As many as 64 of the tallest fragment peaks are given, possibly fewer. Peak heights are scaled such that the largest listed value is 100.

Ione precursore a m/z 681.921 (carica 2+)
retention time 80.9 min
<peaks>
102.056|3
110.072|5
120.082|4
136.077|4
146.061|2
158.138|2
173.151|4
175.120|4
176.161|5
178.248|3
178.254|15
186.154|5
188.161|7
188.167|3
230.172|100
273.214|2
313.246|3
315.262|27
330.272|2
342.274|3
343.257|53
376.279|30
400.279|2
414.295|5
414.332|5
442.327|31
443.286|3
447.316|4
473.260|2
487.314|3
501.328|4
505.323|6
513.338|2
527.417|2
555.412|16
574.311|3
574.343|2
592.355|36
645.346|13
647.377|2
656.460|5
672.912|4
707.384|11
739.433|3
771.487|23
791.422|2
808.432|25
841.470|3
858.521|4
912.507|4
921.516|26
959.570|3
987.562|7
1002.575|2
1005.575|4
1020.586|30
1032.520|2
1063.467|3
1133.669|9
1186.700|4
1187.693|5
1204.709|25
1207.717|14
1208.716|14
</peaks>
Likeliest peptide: [+229.1629]-IVLTDSEK[+229.1629]
Conf.: 0.99
PTMs: a TMT 6/10/11-plex tag on the N-terminus and a TMT 6/10/11-plex tag on K8 | Chemical formula: C55[13C]8H109N11[15N]2O19 | Monoisotopic mass: 1361.8172 Da | Explained intensity: 69% | Backbone bonds with an ion: 7 of 7 | Source protein: Uncharacterized protein (Dhaf_0837, B8FX14) | Position in protein: 47-54 | Precursor neutral mass: 1361.827 Da | Order not shown by the fragments: none
Annotated peaks: cleaved tag at 230.172, b1+ at 343.257, y3+ at 592.355, b2+ at 442.327, y7+ at 1020.586, y1+ at 376.279, a1+ at 315.262, y6+ at 921.516, y5+ at 808.432, b5+ at 771.487, b3+ at 555.412, y4+ at 707.384, b7+ at 987.562, y2+ at 505.323, a2+ at 414.332, b4+ at 656.460, p-H2O++ at 672.912, b6+ at 858.521, a7+ at 959.570, imm(E) at 102.056, y2-H2O+ at 487.314, a3+ at 527.417, y7-H2O+ at 1002.575, y3-H2O+ at 574.343

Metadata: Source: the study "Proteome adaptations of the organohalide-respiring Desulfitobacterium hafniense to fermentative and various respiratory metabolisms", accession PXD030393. Organism of origin: Desulfitobacterium hafniense DCB-2. Sample details: strain: DCB-2; material: cells; extract: OFF-Gel peptide fraction; fraction: 02. The proteins were cleaved with trypsin. Instrument: Orbitrap Fusion Lumos (fragmentation by HCD).